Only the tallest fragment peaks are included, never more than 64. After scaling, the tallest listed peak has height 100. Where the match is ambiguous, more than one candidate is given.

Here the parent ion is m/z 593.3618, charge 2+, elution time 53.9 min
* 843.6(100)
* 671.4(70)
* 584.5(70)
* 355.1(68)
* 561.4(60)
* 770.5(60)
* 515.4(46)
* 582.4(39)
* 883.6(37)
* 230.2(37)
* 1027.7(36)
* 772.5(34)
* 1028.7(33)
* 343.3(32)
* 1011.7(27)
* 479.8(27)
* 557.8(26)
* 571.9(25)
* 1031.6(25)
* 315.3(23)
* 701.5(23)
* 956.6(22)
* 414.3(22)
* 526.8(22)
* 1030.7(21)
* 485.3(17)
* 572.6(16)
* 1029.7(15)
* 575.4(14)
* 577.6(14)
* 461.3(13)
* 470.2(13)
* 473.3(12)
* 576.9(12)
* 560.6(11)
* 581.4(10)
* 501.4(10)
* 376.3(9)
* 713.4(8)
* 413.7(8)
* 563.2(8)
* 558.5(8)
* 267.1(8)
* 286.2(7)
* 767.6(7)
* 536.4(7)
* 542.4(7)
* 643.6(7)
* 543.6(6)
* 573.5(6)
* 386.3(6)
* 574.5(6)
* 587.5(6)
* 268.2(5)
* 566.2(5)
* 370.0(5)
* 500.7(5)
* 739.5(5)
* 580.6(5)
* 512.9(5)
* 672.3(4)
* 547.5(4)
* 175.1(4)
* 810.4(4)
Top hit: [+229.1629]-IAAGEVIQR
Reliability: confident, 99%
Alternative assignments: nothing close
Modifications: a TMT 6/10/11-plex tag on the N-terminus; Molecular formula: C49[13C]4H93N14[15N]O15; Explained intensity: 45%; Backbone bonds with an ion: 8 of 8; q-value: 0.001; Neutral mass: 1184.709 Da; Residues whose order the peaks leave open: none
What each peak is: y1 at 175.1; y2-NH3 at 286.2; a1 at 315.3; b1 at 343.3; a2 at 386.3; b2 at 414.3; b3 at 485.3; y4 at 515.4; b4 at 542.4; precursor-H2O^2 at 584.5; b5 at 671.4; b5 iso1 at 672.3; y6 at 701.5; b6 at 770.5; y7 at 772.5; y8 at 843.6; b7 at 883.6; b8 at 1011.7

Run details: The sample originates from Homo sapiens. Sample conditions: run type: fraction series; strain: Jurkat; material: cells; health: T-cell acute lymphoblastic leukemia cell line; time: 4 hours; tmt channels: vehicle (DMSO) x3, ALV1 1 µM, ALV2 1 µM; fraction: 20. Protease for the digest: trypsin. Peptides were fragmented with CID and the spectra were recorded on Orbitrap Fusion Lumos. Fragment masses are of low resolution, good to about 0.5 m/z.